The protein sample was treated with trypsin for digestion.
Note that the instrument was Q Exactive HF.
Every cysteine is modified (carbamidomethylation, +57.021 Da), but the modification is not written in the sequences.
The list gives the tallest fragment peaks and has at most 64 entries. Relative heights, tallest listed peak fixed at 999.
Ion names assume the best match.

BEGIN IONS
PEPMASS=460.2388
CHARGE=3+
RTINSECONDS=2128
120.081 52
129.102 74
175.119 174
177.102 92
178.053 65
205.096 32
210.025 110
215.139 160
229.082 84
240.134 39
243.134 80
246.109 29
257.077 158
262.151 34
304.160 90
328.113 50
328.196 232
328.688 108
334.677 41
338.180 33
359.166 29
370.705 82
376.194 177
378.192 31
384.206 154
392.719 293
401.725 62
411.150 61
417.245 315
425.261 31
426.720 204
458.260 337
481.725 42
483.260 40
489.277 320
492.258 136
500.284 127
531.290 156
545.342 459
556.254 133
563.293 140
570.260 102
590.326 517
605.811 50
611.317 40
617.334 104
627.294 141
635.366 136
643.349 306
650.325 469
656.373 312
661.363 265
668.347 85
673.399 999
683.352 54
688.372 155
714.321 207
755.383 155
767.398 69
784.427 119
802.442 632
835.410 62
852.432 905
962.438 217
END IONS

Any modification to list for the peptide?
No modification to report.

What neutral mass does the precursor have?
By the relation M = (m/z − 1.00728) × 3, M is 1377.695 Da.

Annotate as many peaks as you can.
m/z 175.12: y_1
m/z 246.11: internal-TGS
m/z 334.68: y_5 2+
m/z 338.18: internal-SHL
m/z 378.19: y_6 2+
m/z 426.72: y_7 2+
m/z 483.26: y_8 2+
m/z 531.29: y_4
m/z 563.29: internal-PSHLQ
m/z 605.81: y_11 2+
m/z 668.35: y_5
m/z 755.38: y_6
m/z 835.41: y_7-NH3
m/z 852.43: y_7

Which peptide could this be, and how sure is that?
APTGSLPSHLQDR, probability 0.99

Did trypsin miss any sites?
No missed sites.

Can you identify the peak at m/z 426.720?
m/z 426.720 is y_7 2+: the last 7 residues (PSHLQDR), charge 2+.

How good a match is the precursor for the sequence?
Theoretical m/z = 460.2406, thus error = -4.0 ppm.

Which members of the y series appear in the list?
y1, y4, y5, y6, y7, y8 and y11.